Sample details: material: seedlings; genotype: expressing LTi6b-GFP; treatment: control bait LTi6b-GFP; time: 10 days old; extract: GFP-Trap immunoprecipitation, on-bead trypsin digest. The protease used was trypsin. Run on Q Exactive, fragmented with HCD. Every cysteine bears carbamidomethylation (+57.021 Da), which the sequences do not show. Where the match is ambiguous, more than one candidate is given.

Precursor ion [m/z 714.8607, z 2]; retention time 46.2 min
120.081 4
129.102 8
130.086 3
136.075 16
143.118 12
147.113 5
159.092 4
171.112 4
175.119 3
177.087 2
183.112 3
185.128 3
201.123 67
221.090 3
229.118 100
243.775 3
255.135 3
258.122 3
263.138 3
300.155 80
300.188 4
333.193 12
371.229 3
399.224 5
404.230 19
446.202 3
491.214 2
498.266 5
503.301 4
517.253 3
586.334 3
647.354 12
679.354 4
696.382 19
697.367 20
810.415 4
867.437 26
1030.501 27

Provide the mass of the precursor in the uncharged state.
It comes to 1427.707 Da, via (m/z − 1.00728) × 2.

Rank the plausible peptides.
DLAVYGYGSVAWK [near certain]

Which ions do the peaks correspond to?
* 147.11 = y1
* 333.19 = y2
* 404.23 = y3
* 503.30 = y4
* 647.35 = y6
* 810.42 = y7
* 867.44 = y8
* 1030.50 = y9
* 229.12 = b2
* 300.16 = b3
* 399.22 = b4
* 129.10 = y1-H2O
* 130.09 = y1-NH3
* 201.12 = a2
* 371.23 = a4
* 143.12 = internal-AV-CO
* 171.11 = internal-AV
* 185.13 = internal-LA
* 221.09 = internal-YG
* 258.12 = internal-AW
* 263.14 = internal-VY
* 136.08 = immonium Y
* 159.09 = immonium W

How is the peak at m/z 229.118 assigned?
m/z 229.118: b2, the first 2 residues (DL), charge 1+.

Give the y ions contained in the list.
y1, y2, y3, y4, y6, y7, y8 and y9.

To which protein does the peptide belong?
Cellulose synthase A catalytic subunit 5 [UDP-forming] (CESA5, Q8L778), residues 194 to 206 (not unique: other genes encoding it, 5).